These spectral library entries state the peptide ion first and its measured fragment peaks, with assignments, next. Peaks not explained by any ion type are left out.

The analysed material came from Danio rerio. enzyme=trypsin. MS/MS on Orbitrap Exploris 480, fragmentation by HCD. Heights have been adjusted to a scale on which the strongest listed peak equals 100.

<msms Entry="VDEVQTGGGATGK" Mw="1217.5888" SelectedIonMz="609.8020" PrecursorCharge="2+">
<mass>129.102 147.113 187.108 204.135 215.103 217.082 228.135 245.077 305.183 316.151 326.139 344.146 376.219 379.694 415.220 433.242 443.215 472.201 490.263 547.284 630.323 648.332 758.378 759.364 776.391 875.459 986.490 1004.502 1119.531</mass>
<rel_int>15 8 23 15 78 5 10 29 21 11 9 100 6 10 11 10 14 5 15 61 9 94 23 68 66 33 7 18 23</rel_int>
<annotation>"y(1)-18" "y(1)" "a(2)" "y(2)" "b(2)" "internal DE-28" "internal VQ" "internal DE" "y(3)" "a(3)" "b(3)-18" "b(3)" "y(4)" "y(9)-18^2" "a(4)" "y(5)" "b(4)" "internal DEVQ" "y(6)" "y(7)" "y(8)-18" "y(8)" "y(9)-18" "y(9)-17" "y(9)" "y(10)" "y(11)-18" "y(11)" "y(12)"</annotation>
</msms>
Confidence: 0.99

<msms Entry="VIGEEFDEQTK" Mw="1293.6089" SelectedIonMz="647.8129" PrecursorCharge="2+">
<mass>120.081 129.102 147.113 159.077 171.114 185.165 187.072 213.160 248.162 270.182 316.114 358.209 359.194 376.220 487.253 505.264 620.289 767.355 878.391 896.402 1025.438 1064.452 1065.439 1082.466 1195.554</mass>
<rel_int>4 3 3 3 5 91 7 20 4 4 6 4 5 7 4 12 12 20 3 21 7 8 6 100 8</rel_int>
<annotation>"immonium F" "y(1)-18" "y(1)" "internal GE-28" "internal IG" "a(2)" "internal GE" "b(2)" "y(2)" "b(3)" "internal GEE" "y(3)-18" "y(3)-17" "y(3)" "y(4)-18" "y(4)" "y(5)" "y(6)" "y(7)-18" "y(7)" "y(8)" "y(9)-18" "y(9)-17" "y(9)" "y(10)"</annotation>
</msms>
Confidence: 0.99

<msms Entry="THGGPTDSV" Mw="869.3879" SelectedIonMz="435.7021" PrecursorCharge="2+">
<mass>110.071 118.086 175.071 187.108 195.088 203.066 205.119 239.114 256.130 267.129 296.136 302.135 324.641 353.158 533.248 551.259 648.275 666.285 725.320 735.307 753.315</mass>
<rel_int>72 100 14 18 23 14 73 87 16 13 24 14 10 45 37 30 18 89 9 43 36</rel_int>
<annotation>"immonium H" "y(1)" "internal DS-28" "y(2)-18" "internal HG" "internal DS" "y(2)" "b(2)" "internal GPT" "b(6)-18^2" "b(3)" "y(3)-18" "b(7)-18^2" "b(4)" "b(6)-18" "b(6)" "b(7)-18" "b(7)" "a(8)" "b(8)-18" "b(8)"</annotation>
</msms>
Confidence: 0.99

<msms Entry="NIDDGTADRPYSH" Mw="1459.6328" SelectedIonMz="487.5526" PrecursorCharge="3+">
<mass>110.071 156.077 200.140 225.099 228.134 231.062 243.109 315.167 423.199 502.234 503.228 559.748 608.255 617.260 659.331 774.355 845.389 1003.458</mass>
<rel_int>55 100 70 11 10 8 12 6 7 22 6 11 8 22 8 11 19 8</rel_int>
<annotation>"immonium H" "y(1)" "a(2)" "y(2)-18" "b(2)" "internal DD" "y(2)" "a(3)" "y(7)^2" "y(9)^2" "y(4)" "y(10)^2" "y(11)-18^2" "y(11)^2" "y(5)" "y(6)" "y(7)" "y(9)"</annotation>
</msms>
Confidence: 0.99

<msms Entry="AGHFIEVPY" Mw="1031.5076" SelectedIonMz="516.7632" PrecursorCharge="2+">
<mass>110.072 120.081 136.076 266.125 279.135 413.192 526.278 655.319 726.397 754.390</mass>
<rel_int>13 41 18 22 100 29 11 49 10 26</rel_int>
<annotation>"immonium H" "immonium F" "immonium Y" "b(3)" "y(2)" "b(4)" "b(5)" "b(6)" "a(7)" "b(7)"</annotation>
</msms>
Confidence: 0.99

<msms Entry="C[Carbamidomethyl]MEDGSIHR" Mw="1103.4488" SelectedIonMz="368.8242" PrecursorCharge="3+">
<mass>110.071 133.043 156.593 175.119 258.144 264.084 285.163 312.179 342.676 398.192 407.196 425.263 512.294 569.316 684.344 813.382</mass>
<rel_int>68 43 19 81 12 19 21 100 14 45 11 34 16 45 49 22</rel_int>
<annotation>"immonium H" "a(1)" "y(2)^2" "y(1)" "internal GSI" "a(2)" "y(5)^2" "y(2)" "y(6)^2" "y(7)-18^2" "y(7)^2" "y(3)" "y(4)" "y(5)" "y(6)" "y(7)"</annotation>
</msms>
Confidence: 0.99